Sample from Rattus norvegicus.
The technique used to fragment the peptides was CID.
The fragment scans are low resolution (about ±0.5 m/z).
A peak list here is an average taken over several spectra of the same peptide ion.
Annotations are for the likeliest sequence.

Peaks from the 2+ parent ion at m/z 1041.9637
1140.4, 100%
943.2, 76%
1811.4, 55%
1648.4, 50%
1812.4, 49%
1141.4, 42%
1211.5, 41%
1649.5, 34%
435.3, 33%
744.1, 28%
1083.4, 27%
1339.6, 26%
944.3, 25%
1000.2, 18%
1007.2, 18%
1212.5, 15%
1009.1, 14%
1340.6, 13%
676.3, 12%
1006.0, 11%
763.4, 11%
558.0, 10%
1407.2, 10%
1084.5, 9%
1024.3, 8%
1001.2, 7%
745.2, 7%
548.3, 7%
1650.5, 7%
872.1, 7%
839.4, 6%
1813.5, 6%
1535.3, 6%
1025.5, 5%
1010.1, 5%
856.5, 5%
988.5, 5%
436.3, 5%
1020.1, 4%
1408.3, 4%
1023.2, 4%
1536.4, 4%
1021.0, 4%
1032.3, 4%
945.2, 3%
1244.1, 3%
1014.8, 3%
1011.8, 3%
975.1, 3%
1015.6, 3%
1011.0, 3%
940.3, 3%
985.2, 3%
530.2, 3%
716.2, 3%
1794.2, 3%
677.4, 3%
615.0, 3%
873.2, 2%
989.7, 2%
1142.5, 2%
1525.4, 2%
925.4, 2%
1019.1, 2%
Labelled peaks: y3+ +YPR = 435.3, y4+ +I = 548.3, y5+ +Q = 676.3, y6+ +Y = 839.4, y8+ +PM[+15.9949] = 1083.4, y9+ +G = 1140.4, y10+ +A = 1211.5, y11+ +Q = 1339.6, y12+ +W = 1525.4, y12++ = 763.4, y13++ +W = 856.5, b4+ = 558.0, b5+ +W = 744.1, b6+ +Q = 872.1, b7+ +A = 943.2, b8+ +G = 1000.2, b11+ +PM[+15.9949]Y = 1407.2, b12+ +Q = 1535.3, b13+ +I = 1648.4, b14+ +Y = 1811.4, b7-H2O+ = 925.4, a5+ = 716.2, y3+ M+1 = 436.3, y5+ M+1 = 677.4, b5+ M+1 = 745.2, b6+ M+1 = 873.2, b7+ M+1 = 944.3, b8+ M+1 = 1001.2, y8+ M+1 = 1084.5, y9+ M+1 = 1141.4, y10+ M+1 = 1212.5, y11+ M+1 = 1340.6, b11+ M+1 = 1408.3, b12+ M+1 = 1536.4, b13+ M+1 = 1649.5, b14+ M+1 = 1812.4
What it could be: {"C[+39.9949]LDWWQAGPM[+15.9949]YQIYPR": "secure"}
Calculated mass: 2081.9128 Da
Share of listed intensity explained: 85%
Backbone bonds with an ion: 11 of 15
Protein: Amino acid transporter heavy chain SLC3A1 (Slc3a1, Q64319)
Residues: 111-126
Taxon: Rattus norvegicus
Residues the ladder does not order: C1-D3, P9-M10, P15-R16